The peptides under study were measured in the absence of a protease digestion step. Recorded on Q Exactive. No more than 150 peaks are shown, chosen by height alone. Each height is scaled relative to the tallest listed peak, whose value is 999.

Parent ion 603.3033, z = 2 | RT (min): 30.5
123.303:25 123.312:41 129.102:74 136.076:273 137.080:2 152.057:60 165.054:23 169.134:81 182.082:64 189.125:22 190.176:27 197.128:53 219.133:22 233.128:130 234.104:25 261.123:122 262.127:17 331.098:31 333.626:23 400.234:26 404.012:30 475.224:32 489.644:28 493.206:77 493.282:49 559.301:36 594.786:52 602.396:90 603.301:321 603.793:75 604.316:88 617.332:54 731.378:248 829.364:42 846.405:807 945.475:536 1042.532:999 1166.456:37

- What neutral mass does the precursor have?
  1204.592 Da, from (m/z − 1.00728) × 2.

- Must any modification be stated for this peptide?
  Nope.

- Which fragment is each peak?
  189.125 → y2 +GL
617.332 → y6
731.378 → y7 +N
846.405 → y8 +D
945.475 → y9 +V
1042.532 → y10 +P
261.123 → b2 +YP
475.224 → b4 +VD
829.364 → y8-17
233.128 → a2
594.786 → precursor-17^2
603.301 → precursor^2
169.134 → internal PV-28
197.128 → internal PV
136.076 → Y immonium
137.080 → Y immonium iso1
262.127 → b2 iso1

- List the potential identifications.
  YPVDNQRGSGL (0.99)

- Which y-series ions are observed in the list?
  y2, y6, y7, y8, y9 and y10.